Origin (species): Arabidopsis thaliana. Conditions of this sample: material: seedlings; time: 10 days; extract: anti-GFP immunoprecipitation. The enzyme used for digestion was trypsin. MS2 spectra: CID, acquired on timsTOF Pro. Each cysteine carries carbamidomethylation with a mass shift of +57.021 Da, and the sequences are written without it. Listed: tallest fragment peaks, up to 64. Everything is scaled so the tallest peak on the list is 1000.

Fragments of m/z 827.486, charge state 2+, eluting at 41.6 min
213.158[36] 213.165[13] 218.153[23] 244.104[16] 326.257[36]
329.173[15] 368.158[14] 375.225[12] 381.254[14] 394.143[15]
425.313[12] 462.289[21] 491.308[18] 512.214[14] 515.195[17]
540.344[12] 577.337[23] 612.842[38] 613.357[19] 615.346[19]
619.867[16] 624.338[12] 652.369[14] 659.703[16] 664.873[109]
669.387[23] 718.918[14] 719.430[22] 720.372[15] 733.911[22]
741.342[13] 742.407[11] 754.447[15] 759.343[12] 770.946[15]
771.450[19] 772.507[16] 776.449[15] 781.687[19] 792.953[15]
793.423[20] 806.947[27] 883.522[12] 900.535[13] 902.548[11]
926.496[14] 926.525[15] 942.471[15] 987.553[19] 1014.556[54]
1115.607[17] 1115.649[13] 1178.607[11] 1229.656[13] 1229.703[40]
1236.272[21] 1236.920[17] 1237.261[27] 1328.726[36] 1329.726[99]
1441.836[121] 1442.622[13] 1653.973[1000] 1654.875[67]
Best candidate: IVIVDVDENRLAVAK (confidence 90%)
PTMs: none; Formula: C73H128N20O23; Theoretical neutral mass: 1652.9461 Da; Share of listed intensity explained: 60%; Backbone bonds with an ion: 8 of 14; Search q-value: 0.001; Residues whose order the peaks leave open: V6-D7, E8-A12, A14-K15
Identified fragments: b2 = 213.16 | y2 = 218.15 | b4 = 425.31 | b5 = 540.34 | y11^2 = 615.35 | y12^2 = 664.87 | b12^2 = 669.39 | b13^2 = 718.92 | b7 = 754.45 | y14^2 = 770.95 | y14^2 iso1 = 771.45 | y8-17 = 883.52 | y8 = 900.54 | y11 = 1229.66 | y12 = 1328.73 | y13 = 1441.84 | prec = 1653.97